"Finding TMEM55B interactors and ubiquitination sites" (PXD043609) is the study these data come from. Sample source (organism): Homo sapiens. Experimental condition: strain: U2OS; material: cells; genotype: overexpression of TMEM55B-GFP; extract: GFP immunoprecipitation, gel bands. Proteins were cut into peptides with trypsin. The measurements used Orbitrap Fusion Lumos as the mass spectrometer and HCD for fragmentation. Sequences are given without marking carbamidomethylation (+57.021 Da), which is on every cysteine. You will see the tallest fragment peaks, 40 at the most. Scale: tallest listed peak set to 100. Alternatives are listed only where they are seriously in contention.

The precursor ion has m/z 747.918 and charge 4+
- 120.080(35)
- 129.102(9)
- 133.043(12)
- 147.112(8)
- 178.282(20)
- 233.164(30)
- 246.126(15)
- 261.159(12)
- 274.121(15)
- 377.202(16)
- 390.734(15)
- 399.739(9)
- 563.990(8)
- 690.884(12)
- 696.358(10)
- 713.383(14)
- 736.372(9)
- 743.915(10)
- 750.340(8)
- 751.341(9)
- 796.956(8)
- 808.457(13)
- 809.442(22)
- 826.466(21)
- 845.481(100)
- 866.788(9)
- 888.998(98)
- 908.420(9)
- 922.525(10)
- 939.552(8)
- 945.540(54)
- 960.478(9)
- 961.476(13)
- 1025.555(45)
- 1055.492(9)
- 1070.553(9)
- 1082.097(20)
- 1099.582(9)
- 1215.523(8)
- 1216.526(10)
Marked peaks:
y(1) 147.112
y(3) 377.202
y(11) 2+ 690.884
y(13) 2+ 796.956
y(14) 2+ 845.481
y(14) 3+ 563.990
y(15) 2+ 888.998
y(16) 2+ 945.540
y(17) 2+ 1025.555
y(18) 2+ 1082.097
b(6) 713.383
b(7) 826.466
b(8) 939.552
b(9) 1099.582
y(1)-H2O 129.102
b(6)-NH3 696.358
b(7)-H2O 808.457
b(7)-NH3 809.442
b(8)-NH3 922.525
int FL-CO 233.164
int LC-CO 246.126
int FL 261.159
int LC 274.121
imm F 120.080
imm C(cam) 133.043
Top hit: QELKDVILCISPVITFREPFLLTEK, 0.90
Share of listed intensity explained: 80%
Bond coverage: 10 of 24
Protein match: 1-phosphatidylinositol 3-phosphate 5-kinase (PIKFYVE, Q9Y2I7)
Residues: 1047-1071
Taxon: Homo sapiens
Residues whose order the peaks leave open: Q1-V6, V13-I14, T15-L22, T23-E24